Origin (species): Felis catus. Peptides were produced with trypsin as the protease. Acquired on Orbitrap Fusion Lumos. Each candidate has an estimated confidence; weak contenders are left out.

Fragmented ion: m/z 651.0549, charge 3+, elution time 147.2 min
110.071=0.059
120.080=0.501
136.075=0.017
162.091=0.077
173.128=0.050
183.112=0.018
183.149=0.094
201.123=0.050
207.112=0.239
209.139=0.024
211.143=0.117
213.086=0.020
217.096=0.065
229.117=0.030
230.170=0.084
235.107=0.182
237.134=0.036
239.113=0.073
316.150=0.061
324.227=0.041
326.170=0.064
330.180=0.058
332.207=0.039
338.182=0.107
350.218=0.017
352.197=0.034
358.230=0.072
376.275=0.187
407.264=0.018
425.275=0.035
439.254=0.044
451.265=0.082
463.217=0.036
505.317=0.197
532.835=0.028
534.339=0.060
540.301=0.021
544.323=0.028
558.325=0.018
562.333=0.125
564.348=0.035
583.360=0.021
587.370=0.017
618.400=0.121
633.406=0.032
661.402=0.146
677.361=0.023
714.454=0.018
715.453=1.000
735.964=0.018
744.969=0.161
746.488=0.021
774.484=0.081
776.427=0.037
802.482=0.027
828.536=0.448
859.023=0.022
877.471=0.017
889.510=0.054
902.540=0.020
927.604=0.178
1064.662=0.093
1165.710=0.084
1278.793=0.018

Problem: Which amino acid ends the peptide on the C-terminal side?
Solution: That is lysine (K).

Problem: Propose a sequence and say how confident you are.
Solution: FSLDPLITHVLPLEK[TMT6plex]
Conf.: almost certain

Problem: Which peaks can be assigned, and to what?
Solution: 110.07 [imm. H] | 120.08 [imm. F] | 173.13 [int. SL-CO] | 183.11 [int. SL-H2O] | 183.15 [int. PL-CO] | 201.12 [int. SL] | 207.11 [a2] | 209.14 [int. HV-CO] | 211.14 [int. PL] | 213.09 [int. DP] | 217.10 [b2-H2O] | 229.12 [int. LD] | 230.17 [intact tag] | 235.11 [b2] | 237.13 [int. HV] | 239.11 [int. TH] | 316.15 [int. SLD] | 324.23 [int. PLI] | 326.17 [int. LDP] | 330.18 [b3-H2O] | 338.18 [int. THV] | 350.22 [int. HVL] | 352.20 [int. ITH] | 358.23 [y4(2+)] | 376.28 [y1] | 425.28 [int. PLIT] | 439.25 [int. LDPL] | 451.27 [int. ITHV] | 463.22 [b4] | 505.32 [y2] | 532.84 [y7(2+)] | 562.33 [int. PLITH] | 583.36 [y8(2+)] | 618.40 [y3] | 661.40 [int. PLITHV] | 715.45 [y4] | 735.96 [y11-H2O(2+)] | 744.97 [y11(2+)] | 802.48 [y12(2+)] | 828.54 [y5] | 859.02 [y13(2+)] | 902.54 [y14(2+)] | 927.60 [y6] | 1064.66 [y7] | 1165.71 [y8] | 1278.79 [y9]

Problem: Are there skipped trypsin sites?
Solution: Missed cleavages: none.